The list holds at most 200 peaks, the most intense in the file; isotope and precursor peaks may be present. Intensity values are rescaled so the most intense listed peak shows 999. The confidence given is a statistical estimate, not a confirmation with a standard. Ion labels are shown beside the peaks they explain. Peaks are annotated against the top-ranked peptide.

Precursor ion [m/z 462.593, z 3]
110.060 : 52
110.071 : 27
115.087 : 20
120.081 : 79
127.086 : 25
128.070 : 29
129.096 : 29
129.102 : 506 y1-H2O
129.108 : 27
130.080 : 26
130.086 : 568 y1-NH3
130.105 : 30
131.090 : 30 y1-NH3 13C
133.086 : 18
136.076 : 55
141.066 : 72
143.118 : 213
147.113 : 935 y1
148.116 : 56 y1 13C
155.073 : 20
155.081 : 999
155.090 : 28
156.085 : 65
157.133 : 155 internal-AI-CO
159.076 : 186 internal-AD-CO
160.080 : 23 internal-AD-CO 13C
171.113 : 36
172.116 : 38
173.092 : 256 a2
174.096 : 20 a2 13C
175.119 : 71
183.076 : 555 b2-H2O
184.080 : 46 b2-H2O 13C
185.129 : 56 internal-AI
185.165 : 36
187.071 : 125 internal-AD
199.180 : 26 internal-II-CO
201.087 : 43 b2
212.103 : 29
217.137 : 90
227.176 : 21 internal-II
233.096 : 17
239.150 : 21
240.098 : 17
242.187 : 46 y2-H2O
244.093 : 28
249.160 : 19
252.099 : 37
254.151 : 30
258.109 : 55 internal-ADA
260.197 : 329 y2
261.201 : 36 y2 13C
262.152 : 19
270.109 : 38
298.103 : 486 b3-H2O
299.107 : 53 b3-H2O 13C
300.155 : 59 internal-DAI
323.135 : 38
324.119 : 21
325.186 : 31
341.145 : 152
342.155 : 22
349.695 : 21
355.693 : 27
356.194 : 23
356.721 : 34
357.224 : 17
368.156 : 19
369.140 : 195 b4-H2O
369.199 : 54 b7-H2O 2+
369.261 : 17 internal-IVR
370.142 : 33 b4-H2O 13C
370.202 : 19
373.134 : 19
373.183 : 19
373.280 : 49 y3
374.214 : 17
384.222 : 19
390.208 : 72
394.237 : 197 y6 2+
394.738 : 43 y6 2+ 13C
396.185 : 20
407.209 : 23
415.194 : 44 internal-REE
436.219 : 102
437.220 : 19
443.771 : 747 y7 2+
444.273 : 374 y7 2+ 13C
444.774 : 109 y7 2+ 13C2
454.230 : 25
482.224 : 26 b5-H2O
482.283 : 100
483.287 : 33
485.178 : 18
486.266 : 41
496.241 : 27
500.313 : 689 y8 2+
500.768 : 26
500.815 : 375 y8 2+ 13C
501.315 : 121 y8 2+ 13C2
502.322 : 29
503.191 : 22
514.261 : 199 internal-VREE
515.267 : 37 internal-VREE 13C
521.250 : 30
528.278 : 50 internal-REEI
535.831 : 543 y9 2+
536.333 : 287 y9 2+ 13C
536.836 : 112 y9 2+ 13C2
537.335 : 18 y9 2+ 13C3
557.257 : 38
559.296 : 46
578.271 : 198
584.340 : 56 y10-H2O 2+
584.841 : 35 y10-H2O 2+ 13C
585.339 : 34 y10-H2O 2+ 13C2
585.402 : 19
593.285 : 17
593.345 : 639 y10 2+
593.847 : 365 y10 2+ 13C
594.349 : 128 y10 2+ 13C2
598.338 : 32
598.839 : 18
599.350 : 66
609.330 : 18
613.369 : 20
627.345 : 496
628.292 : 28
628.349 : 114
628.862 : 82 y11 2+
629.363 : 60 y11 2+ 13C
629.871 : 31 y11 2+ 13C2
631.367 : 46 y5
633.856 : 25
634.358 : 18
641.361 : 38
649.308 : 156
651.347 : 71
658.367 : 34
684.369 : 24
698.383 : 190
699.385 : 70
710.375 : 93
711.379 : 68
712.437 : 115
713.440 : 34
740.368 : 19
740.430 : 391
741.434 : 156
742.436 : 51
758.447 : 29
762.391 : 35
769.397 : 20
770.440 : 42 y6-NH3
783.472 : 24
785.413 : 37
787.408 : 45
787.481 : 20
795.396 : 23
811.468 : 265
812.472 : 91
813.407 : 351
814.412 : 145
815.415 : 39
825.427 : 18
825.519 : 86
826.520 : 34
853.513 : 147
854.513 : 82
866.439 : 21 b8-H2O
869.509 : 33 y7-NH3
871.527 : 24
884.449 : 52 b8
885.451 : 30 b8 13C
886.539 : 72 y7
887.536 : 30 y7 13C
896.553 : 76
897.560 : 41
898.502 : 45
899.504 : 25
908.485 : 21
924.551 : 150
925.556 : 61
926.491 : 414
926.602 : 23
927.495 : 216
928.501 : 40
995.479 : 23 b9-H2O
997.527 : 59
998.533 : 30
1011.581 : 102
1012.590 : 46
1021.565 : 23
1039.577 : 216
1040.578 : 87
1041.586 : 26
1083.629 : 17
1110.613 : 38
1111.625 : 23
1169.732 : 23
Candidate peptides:
1. EADAIVREEIIK	near certain, 99%
Modified residues: none
Elemental formula: C60H104N16O21
Theoretical neutral mass: 1384.7562 Da
Explained intensity: 53%
Bond coverage: 11 of 11
Measured neutral mass: 1384.757 Da

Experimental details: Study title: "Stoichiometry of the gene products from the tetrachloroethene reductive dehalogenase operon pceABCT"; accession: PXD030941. Species sampled: Dehalobacter restrictus. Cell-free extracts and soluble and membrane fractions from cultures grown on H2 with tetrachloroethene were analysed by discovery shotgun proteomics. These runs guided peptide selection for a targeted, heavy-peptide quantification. Proteolysis was carried out with trypsin. Instrument: Orbitrap Exploris 480, HCD.